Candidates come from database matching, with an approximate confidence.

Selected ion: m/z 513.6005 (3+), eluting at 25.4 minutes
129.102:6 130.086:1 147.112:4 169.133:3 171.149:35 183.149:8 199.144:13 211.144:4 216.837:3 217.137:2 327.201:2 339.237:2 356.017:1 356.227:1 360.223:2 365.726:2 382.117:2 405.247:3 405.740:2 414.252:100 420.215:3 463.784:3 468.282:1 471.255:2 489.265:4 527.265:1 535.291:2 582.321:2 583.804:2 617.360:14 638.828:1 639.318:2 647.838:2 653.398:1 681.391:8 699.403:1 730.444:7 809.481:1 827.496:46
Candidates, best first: {"LMQLVDHRGGGGGGGK": "90%"}
Monoisotopic mass: 1537.7783 Da
Mass error: +0.9 ppm
Explained intensity: 8%
Taxon: Mus musculus
Precursor neutral mass: 1537.780 Da
Order not shown by the fragments: L1-M2, V5-D6, H7-G15
Fragment assignments: 129.10 y1-H2O, 130.09 y1-NH3, 147.11 y1, 217.14 a2, 420.22 y10^2, 527.27 y12^2, 583.80 y13^2, 638.83 y14-H2O^2, 639.32 y14-NH3^2, 647.84 y14^2

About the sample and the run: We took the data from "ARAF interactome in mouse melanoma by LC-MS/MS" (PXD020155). organism=Mus musculus. The sample: strain: NRAS-mutated mouse melanoma cells; material: cultured melanoma cells; medium: HAM F-12 with 10% fetal bovine serum; extract: anti-ARAF immunoprecipitation, on-bead tryptic digest. The proteins underwent trypsin digestion. Instrument = Q Exactive HF-X; fragmentation = HCD.